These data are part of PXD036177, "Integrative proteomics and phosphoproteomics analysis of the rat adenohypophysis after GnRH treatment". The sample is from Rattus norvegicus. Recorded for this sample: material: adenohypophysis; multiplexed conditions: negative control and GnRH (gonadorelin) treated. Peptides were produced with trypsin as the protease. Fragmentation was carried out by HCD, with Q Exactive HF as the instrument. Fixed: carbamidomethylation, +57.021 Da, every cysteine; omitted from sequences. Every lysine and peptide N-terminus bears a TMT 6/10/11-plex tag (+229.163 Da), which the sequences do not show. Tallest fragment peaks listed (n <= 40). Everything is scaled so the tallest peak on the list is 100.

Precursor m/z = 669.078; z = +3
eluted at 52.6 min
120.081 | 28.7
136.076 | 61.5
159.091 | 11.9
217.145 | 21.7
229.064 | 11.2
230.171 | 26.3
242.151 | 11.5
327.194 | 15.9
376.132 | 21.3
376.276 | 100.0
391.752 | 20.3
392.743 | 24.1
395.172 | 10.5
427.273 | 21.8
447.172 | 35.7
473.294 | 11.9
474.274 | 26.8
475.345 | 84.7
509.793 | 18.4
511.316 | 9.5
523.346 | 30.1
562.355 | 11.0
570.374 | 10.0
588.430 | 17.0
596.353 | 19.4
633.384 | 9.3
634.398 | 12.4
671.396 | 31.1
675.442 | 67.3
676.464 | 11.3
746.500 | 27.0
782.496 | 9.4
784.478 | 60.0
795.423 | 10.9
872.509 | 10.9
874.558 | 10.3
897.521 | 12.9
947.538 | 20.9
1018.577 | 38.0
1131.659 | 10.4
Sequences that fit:
1) ELQALYALQASIVK [0.99]
Mods: only the fixed ones
Calculated mass: 2004.2025 Da
Explained intensity: 50%
Bonds covered: 9 of 13
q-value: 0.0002
Neutral mass: 2004.212 Da
Assignments:
136.076: immonium Y
230.171: whole tag
242.151: int(LQ)
376.276: y1
475.345: y2
588.430: y3
671.396: b4
746.500: y5
784.478: b5
874.558: y6
947.538: b6
1018.577: b7
1131.659: b8